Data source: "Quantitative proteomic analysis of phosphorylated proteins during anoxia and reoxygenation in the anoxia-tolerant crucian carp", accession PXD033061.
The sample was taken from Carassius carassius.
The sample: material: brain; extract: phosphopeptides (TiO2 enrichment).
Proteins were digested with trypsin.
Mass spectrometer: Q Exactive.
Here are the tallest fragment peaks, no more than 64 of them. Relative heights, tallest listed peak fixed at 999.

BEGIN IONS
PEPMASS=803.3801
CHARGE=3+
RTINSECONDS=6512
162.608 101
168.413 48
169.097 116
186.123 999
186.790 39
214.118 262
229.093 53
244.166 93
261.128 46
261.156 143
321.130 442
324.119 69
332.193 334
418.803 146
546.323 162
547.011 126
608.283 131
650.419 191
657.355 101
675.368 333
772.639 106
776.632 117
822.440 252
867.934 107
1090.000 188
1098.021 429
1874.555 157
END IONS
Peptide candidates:
1) NVNNELHFFENNNFETIANK: probable, 90%
Modified residues: none; Formula: C106H154N30O35; Calculated monoisotopic mass: 2407.1193 Da; Bond coverage: 6 of 19; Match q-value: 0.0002; From protein: Eukaryotic translation initiation factor 2A (eif2a, A0A6P6LS40); Location: 144-163; Neutral mass: 2407.118 Da; Order not shown by the fragments: N1-V2, N3-N13, T16-I17, N19-K20
Identified fragments:
- a2, 186.123
- b2, 214.118
- int NN, 229.093
- y2, 261.156
- y3, 332.193
- y5, 546.323
- y6-H2O, 657.355
- y6, 675.368
- y7, 822.440
- y18++, 1098.021